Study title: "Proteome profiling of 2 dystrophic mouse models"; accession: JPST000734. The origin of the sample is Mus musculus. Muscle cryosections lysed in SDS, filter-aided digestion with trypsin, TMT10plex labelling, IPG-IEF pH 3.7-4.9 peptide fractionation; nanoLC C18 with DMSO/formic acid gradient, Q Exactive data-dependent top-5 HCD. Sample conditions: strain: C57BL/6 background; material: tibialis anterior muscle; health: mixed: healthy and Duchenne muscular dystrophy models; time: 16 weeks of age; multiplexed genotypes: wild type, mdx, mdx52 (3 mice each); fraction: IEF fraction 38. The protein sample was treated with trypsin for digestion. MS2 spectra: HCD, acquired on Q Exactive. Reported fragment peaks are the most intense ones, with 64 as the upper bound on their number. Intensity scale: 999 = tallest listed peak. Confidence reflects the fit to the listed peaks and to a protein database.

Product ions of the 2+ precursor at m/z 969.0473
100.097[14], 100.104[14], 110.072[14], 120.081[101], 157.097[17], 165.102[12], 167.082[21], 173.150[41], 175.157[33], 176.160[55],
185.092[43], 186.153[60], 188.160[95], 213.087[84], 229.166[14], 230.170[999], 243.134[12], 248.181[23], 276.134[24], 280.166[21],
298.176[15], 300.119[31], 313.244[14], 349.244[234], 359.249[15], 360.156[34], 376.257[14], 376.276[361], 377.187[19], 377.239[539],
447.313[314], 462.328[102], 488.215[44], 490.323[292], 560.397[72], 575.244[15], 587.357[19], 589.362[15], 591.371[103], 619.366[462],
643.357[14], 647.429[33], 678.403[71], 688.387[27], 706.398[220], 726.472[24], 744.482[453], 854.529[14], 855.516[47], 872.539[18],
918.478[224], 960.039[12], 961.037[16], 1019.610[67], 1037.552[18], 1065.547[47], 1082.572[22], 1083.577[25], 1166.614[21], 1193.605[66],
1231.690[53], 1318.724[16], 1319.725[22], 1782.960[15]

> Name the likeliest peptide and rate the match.
[TMT6plex]-FLESPDFQPSIAK[TMT6plex]
Confidence: confident

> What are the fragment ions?
intact tag = 230.17, b1 = 377.24, b3 = 619.37, y5 = 744.48, y1 = 376.28, y2 = 447.31, b2 = 490.32, a1 = 349.24, b6 = 918.48, b4 = 706.40, a3 = 591.37, a2 = 462.33, imm F = 120.08, int(PD) = 213.09, y3 = 560.40, a4 = 678.40, y7 = 1019.61, b8 = 1193.61, y9 = 1231.69, y6-NH3 = 855.52, b7 = 1065.55, int(PDFQ) = 488.22, int(SP) = 185.09, int(PDF) = 360.16, y4 = 647.43, int(SPD) = 300.12, b4-H2O = 688.39, y5-H2O = 726.47, int(FQ) = 276.13, y10+i = 1319.73, int(SP-H2O) = 167.08, int(PSI-H2O) = 280.17, a7 = 1037.55, y6 = 872.54, int(SP-CO) = 157.10, y10 = 1318.72, y1-NH3 = 359.25, int(PSI) = 298.18, y6-H2O = 854.53, precursor-H2O(2+) = 960.04, int(LE) = 243.13

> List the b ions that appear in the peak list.
b1, b2, b3, b4, b6, b7 and b8.

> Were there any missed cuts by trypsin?
Missed cleavages: none.